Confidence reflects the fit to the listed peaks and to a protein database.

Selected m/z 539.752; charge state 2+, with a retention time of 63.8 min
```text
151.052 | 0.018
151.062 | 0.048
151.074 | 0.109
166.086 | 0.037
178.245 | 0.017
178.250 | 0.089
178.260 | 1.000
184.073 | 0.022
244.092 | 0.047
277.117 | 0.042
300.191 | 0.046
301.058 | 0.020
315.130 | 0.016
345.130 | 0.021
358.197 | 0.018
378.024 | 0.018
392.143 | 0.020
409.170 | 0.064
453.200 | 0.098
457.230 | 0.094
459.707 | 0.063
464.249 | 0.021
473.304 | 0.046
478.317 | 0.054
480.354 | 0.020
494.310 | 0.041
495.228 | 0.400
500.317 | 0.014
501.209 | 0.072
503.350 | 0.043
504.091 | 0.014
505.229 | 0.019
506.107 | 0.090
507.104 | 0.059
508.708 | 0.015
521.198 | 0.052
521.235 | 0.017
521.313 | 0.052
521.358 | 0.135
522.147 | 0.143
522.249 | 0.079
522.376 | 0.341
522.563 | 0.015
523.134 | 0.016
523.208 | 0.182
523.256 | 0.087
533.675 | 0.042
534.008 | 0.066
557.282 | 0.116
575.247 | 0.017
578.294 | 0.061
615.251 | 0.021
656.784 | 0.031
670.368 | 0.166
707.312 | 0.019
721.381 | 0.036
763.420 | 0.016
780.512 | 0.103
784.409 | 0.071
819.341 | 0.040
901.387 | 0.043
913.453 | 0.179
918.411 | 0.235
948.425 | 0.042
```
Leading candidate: NEAWNGFVAA 90%
Modified residues: none; Formula: C49H67N13O15; Monoisotopic mass: 1077.4880 Da; Share of listed intensity explained: 11%; Bonds covered: 6 of 9; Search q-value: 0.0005; Protein's organism: Homo sapiens; Measured neutral mass: 1077.489 Da
Annotation: 244.09 -> b2, 315.13 -> b3, 464.25 -> y5, 501.21 -> b4, 578.29 -> y6, 615.25 -> b5, 819.34 -> b7, 901.39 -> b8-NH3, 918.41 -> b8

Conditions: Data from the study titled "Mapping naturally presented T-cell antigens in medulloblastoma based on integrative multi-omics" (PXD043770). The sample under study is from Homo sapiens. Experimental condition: material: brain tumor tissue; clinical group: medulloblastoma; extract: HLA class I immunoprecipitation (W6/32). No protease digestion was performed before the peptides were measured. Acquisition details: instrument Orbitrap Fusion Lumos, fragmentation CID.